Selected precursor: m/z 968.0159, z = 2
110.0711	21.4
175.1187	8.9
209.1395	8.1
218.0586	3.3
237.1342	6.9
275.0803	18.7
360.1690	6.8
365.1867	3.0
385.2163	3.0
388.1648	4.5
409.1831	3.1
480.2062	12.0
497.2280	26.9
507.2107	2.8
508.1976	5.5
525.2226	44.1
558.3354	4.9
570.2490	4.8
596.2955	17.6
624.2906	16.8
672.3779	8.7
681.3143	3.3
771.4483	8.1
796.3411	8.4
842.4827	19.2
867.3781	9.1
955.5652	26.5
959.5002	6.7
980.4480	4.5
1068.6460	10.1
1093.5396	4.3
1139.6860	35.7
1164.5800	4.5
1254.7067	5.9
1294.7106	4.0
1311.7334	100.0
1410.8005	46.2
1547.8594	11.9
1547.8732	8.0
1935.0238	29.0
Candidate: C[Carbamidomethyl]GGLHVGDAILAVNGVNLR, 0.99
PTMs: carbamidomethylation on C1
Calculated monoisotopic mass: 1934.0156 Da
Neutral mass: 1934.017 Da
Order not shown by the fragments: C1-G2, G15-L18
Explained peaks: {"Imm-H": 110.0711, "y1": 175.1187, "int. HV-CO": 209.1395, "b2": 218.0586, "int. HV": 237.1342, "b3": 275.0803, "a4": 360.1690, "y3-NH3": 385.2163, "b4": 388.1648, "int. HVGD": 409.1831, "a5": 497.2280, "b5-H2O": 507.2107, "b5": 525.2226, "y5": 558.3354, "a6": 596.2955, "b6": 624.2906, "y6": 672.3779, "b7": 681.3143, "y7": 771.4483, "b8": 796.3411, "y8": 842.4827, "b9": 867.3781, "y9": 955.5652, "prec-NH3(2+)": 959.5002, "y10": 1068.6460, "b11": 1093.5396, "y11": 1139.6860, "b12": 1164.5800, "y12": 1254.7067, "y13-NH3": 1294.7106, "y13": 1311.7334, "y14": 1410.8005, "y15": 1547.8594, "prec": 1935.0238}

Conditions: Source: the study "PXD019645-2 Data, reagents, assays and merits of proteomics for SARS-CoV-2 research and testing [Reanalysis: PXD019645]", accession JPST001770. The sample was digested using trypsin. Acquisition instrument: Orbitrap Fusion Lumos.